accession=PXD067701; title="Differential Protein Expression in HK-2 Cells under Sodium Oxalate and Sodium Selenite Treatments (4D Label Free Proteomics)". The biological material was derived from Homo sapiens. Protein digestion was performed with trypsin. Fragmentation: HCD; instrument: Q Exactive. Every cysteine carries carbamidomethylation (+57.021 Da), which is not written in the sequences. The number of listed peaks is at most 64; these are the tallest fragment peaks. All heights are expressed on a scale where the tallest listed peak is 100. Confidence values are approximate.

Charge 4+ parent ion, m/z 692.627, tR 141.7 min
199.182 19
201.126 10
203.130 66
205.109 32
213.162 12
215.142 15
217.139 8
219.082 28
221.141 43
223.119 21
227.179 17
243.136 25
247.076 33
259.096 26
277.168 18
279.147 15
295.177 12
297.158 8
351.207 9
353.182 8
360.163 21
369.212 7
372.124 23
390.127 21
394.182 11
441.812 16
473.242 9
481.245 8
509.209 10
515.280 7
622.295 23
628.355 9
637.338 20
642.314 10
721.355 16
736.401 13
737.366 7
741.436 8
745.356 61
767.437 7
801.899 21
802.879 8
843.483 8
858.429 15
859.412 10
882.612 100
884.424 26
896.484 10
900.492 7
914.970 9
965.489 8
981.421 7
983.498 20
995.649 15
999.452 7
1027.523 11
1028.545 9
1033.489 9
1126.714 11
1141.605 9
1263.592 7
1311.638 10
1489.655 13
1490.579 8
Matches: {"VILSTNIAETSITINDVVYVIDSCK": "90%"}
Formula: C121H203N29O42S
Calculated monoisotopic mass: 2766.4361 Da
Share of listed intensity explained: 13%
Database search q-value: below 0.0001
Protein match: ATP-dependent RNA helicase A (DHX9, Q08211)
Protein positions: 709-733
Taxon: Homo sapiens
Precursor neutral mass: 2766.479 Da
Order taken from the database: V1-I2, L3-I14, N15-V17, S23-K25
Explained peaks: 884.424 (y7), 622.295 (y5), 983.498 (y8), 721.355 (y6), 213.162 (b2), 394.182 (y3), 509.209 (y4), 1311.638 (y11), 965.489 (y8-18)